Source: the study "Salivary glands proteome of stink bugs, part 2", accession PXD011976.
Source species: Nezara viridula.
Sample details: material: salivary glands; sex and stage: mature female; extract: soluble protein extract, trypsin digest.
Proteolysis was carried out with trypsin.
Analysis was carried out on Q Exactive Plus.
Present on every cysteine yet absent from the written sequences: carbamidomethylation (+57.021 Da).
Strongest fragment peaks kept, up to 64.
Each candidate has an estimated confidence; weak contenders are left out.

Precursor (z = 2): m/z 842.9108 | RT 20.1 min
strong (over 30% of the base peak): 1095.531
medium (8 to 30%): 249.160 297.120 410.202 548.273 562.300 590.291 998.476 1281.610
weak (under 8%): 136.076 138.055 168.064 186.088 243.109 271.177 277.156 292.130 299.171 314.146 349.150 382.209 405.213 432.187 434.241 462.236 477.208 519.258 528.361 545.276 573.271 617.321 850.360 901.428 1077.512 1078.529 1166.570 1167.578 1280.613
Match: LYQGGAPPPGGAEEDVK, high
Molecular formula: C74H113N19O26
Calculated mass: 1683.8104 Da
Precursor error: -2.0 ppm
Matched intensity: 79%
Bond coverage: 7 of 16
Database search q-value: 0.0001
From protein: Endoplasmic reticulum chaperone BIP (NEZAVI_LOCUS11032, A0A9P0HHD9)
Protein's organism: Nezara viridula
Precursor neutral mass: 1683.807 Da
Residues whose order the peaks leave open: L1-Y2, P9-K17
Peaks accounted for:
  136.076 Y immonium
  186.088 QG internal
  243.109 QGG internal
  249.160 a2
  277.156 b2
  292.130 YQ internal
  314.146 QGGA internal
  349.150 YQG internal
  405.213 b3
  434.241 a4
  462.236 b4
  519.258 b5
  548.273 y11²⁺
  562.300 a6
  573.271 b6-NH3
  590.291 b6
  901.428 y9
  998.476 y10
  1077.512 y11-H2O
  1095.531 y11
  1166.570 y12
  1167.578 y12+i
  1280.613 y14
  1281.610 y14+i